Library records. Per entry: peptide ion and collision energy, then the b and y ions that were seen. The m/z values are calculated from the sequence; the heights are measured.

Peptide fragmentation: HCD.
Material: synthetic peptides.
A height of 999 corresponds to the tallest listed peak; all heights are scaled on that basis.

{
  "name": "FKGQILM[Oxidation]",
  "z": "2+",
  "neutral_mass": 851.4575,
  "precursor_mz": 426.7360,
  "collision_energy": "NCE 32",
  "productMz": [166.053, 276.171, 279.137, 333.192, 392.221, 461.251, 574.335, 687.419, 705.396],
  "height": [999, 80, 300, 10, 20, 100, 170, 40, 40],
  "label": ["y(1)", "b(2)", "y(2)", "b(3)", "y(3)", "b(4)", "b(5)", "b(6)", "y(6)"]
}

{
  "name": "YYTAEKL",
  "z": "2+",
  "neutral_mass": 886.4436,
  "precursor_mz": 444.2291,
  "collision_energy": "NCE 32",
  "productMz": [132.102, 260.197, 327.134, 389.239, 428.182, 460.277, 561.324, 724.388],
  "height": [120, 919, 210, 330, 40, 310, 999, 340],
  "label": ["y(1)", "y(2)", "b(2)", "y(3)", "b(3)", "y(4)", "y(5)", "y(6)"]
}

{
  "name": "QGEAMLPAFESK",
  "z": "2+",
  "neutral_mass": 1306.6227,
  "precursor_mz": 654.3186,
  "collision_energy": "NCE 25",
  "productMz": [147.113, 186.087, 234.145, 315.130, 339.676, 363.187, 386.167, 396.219, 510.256, 517.208, 581.293, 630.292, 678.346, 791.430, 922.470, 993.507, 1074.492, 1122.550, 1179.571],
  "height": [20, 60, 90, 130, 20, 40, 40, 10, 30, 40, 20, 70, 999, 420, 240, 210, 10, 70, 70],
  "label": ["y(1)", "b(2)", "y(2)", "b(3)", "y(6)^2+", "y(3)", "b(4)", "y(7)^2+", "y(4)", "b(5)", "y(5)", "b(6)", "y(6)", "y(7)", "y(8)", "y(9)", "b(10)", "y(10)", "y(11)"]
}

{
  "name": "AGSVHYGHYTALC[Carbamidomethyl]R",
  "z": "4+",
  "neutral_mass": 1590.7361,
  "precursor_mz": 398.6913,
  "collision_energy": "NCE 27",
  "productMz": [129.066, 175.119, 216.098, 224.620, 335.150, 392.195, 405.188, 426.533, 448.234, 452.225, 459.556, 460.724, 473.215, 488.566, 489.235, 507.574, 519.271, 537.244, 570.766, 620.318, 639.296, 688.830, 783.382, 809.369, 977.462, 1140.526],
  "height": [90, 110, 10, 10, 210, 80, 140, 340, 330, 10, 90, 150, 70, 150, 170, 749, 829, 80, 310, 999, 539, 90, 410, 40, 110, 50],
  "label": ["b(2)", "y(1)", "b(3)", "y(3)^2+", "y(2)", "y(6)^2+", "b(8)^2+", "y(10)^3+", "y(3)", "b(5)", "y(11)^3+", "y(7)^2+", "b(13)^3+", "y(12)^3+", "y(8)^2+", "y(13)^3+", "y(4)", "b(10)^2+", "y(9)^2+", "y(5)", "y(10)^2+", "y(11)^2+", "y(6)", "b(8)", "y(8)", "y(9)"]
}

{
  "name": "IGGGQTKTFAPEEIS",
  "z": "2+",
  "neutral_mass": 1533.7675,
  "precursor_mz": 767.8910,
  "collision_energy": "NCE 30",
  "productMz": [106.050, 171.113, 219.134, 228.134, 285.156, 348.177, 413.214, 481.259, 511.264, 514.262, 529.785, 574.272, 594.306, 642.357, 645.309, 658.828, 715.370, 743.405, 890.473, 961.510, 1021.520, 1122.568, 1187.605, 1316.648, 1421.691],
  "height": [70, 60, 290, 30, 30, 40, 70, 30, 10, 60, 70, 410, 220, 110, 120, 300, 30, 70, 160, 999, 20, 30, 110, 340, 20],
  "label": ["y(1)", "b(2)", "y(2)", "b(3)", "b(4)", "y(3)", "b(5)", "b(10)^2+", "y(9)^2+", "b(6)", "b(11)^2+", "y(5)", "b(12)^2+", "b(7)", "y(6)", "b(13)^2+", "b(14)^2+", "b(8)", "b(9)", "b(10)", "y(9)", "y(10)", "b(12)", "b(13)", "y(14)"]
}

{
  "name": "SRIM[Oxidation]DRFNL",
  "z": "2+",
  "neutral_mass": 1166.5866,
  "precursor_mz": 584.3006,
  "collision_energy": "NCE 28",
  "productMz": [244.140, 246.145, 388.198, 393.213, 461.732, 518.753, 549.314, 619.287, 664.341, 811.377, 924.461],
  "height": [218, 115, 205, 90, 102, 371, 999, 807, 102, 128, 269],
  "label": ["b(2)", "y(2)", "b(6)^2+", "y(3)", "b(7)^2+", "b(8)^2+", "y(4)", "b(5)", "y(5)", "y(6)", "y(7)"]
}

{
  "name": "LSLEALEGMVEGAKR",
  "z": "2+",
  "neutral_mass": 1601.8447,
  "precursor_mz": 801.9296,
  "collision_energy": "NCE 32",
  "productMz": [175.119, 201.123, 303.214, 314.207, 431.272, 443.250, 514.287, 560.315, 580.808, 645.330, 659.383, 701.872, 745.388, 790.424, 847.445, 976.488, 1089.572, 1160.609, 1289.652],
  "height": [290, 190, 20, 20, 150, 120, 200, 170, 50, 140, 240, 110, 120, 130, 999, 819, 579, 430, 190],
  "label": ["y(1)", "b(2)", "y(2)", "b(3)", "y(4)", "b(4)", "b(5)", "y(5)", "y(11)^2+", "y(12)^2+", "y(6)", "y(13)^2+", "y(14)^2+", "y(7)", "y(8)", "y(9)", "y(10)", "y(11)", "y(12)"]
}

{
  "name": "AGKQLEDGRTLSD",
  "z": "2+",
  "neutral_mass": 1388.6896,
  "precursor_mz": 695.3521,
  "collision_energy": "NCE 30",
  "productMz": [129.066, 221.077, 257.161, 385.219, 498.303, 528.775, 585.317, 591.310, 627.346, 628.833, 631.323, 648.331, 659.833, 742.373, 763.358, 892.401, 1005.485, 1056.543, 1133.543],
  "height": [40, 100, 320, 589, 260, 90, 260, 40, 120, 210, 430, 450, 200, 140, 420, 879, 999, 50, 629],
  "label": ["b(2)", "y(2)", "b(3)", "b(4)", "b(5)", "b(10)^2+", "b(11)^2+", "y(5)", "b(6)", "b(12)^2+", "y(11)^2+", "y(6)", "y(12)^2+", "b(7)", "y(7)", "y(8)", "y(9)", "b(10)", "y(10)"]
}

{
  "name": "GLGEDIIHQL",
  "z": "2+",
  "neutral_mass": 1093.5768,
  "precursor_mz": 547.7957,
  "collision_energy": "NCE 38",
  "productMz": [132.102, 171.113, 228.134, 260.160, 357.177, 397.219, 472.204, 510.303, 585.288, 623.388, 738.414, 867.457, 924.479],
  "height": [120, 529, 210, 190, 70, 999, 20, 190, 10, 80, 130, 30, 200],
  "label": ["y(1)", "b(2)", "b(3)", "y(2)", "b(4)", "y(3)", "b(5)", "y(4)", "b(6)", "y(5)", "y(6)", "y(7)", "y(8)"]
}

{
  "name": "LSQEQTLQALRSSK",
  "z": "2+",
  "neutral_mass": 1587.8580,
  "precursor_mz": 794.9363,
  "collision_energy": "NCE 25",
  "productMz": [147.113, 234.145, 321.177, 458.225, 477.278, 586.283, 590.362, 630.849, 661.399, 687.331, 694.878, 738.394, 789.458, 800.415, 902.542, 928.473, 999.511, 1003.589, 1112.595, 1131.648, 1260.691, 1268.696, 1442.760],
  "height": [143, 171, 400, 143, 742, 171, 371, 285, 628, 143, 999, 856, 828, 86, 657, 114, 143, 571, 171, 657, 143, 342, 114],
  "label": ["y(1)", "y(2)", "y(3)", "b(4)", "y(4)", "b(5)", "y(5)", "y(11)^2+", "y(6)", "b(6)", "y(12)^2+", "y(13)^2+", "y(7)", "b(7)", "y(8)", "b(8)", "b(9)", "y(9)", "b(10)", "y(10)", "y(11)", "b(11)", "b(13)"]
}

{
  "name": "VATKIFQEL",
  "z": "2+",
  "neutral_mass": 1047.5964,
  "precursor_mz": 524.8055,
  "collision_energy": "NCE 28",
  "productMz": [132.102, 171.113, 261.145, 272.160, 389.203, 394.737, 400.255, 459.258, 513.340, 536.271, 649.356, 660.408, 777.451, 788.466, 878.498, 917.509, 949.535],
  "height": [609, 659, 120, 50, 130, 80, 90, 50, 250, 80, 50, 170, 110, 440, 999, 330, 430],
  "label": ["y(1)", "b(2)", "y(2)", "b(3)", "y(3)", "b(7)^2+", "b(4)", "b(8)^2+", "b(5)", "y(4)", "y(5)", "b(6)", "y(6)", "b(7)", "y(7)", "b(8)", "y(8)"]
}

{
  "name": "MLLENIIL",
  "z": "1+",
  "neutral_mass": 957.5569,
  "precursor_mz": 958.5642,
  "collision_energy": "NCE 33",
  "productMz": [132.102, 245.132, 245.186, 358.216, 487.258, 601.301, 714.385, 827.470],
  "height": [11, 999, 80, 471, 253, 402, 333, 23],
  "label": ["y(1)", "b(2)", "y(2)", "b(3)", "b(4)", "b(5)", "b(6)", "b(7)"]
}

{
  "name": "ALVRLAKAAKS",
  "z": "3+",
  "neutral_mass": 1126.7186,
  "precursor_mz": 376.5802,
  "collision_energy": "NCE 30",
  "productMz": [106.050, 185.128, 220.653, 234.145, 305.182, 376.219, 412.279, 422.772, 440.298, 447.798, 472.306, 504.314, 511.845, 528.848, 553.382, 624.419, 752.514, 823.551, 894.588],
  "height": [140, 160, 40, 230, 90, 190, 100, 90, 160, 70, 999, 100, 80, 440, 100, 150, 90, 190, 40],
  "label": ["y(1)", "b(2)", "b(4)^2+", "y(2)", "y(3)", "y(4)", "b(8)^2+", "y(8)^2+", "b(4)", "b(9)^2+", "y(9)^2+", "y(5)", "b(10)^2+", "y(10)^2+", "b(5)", "b(6)", "b(7)", "b(8)", "b(9)"]
}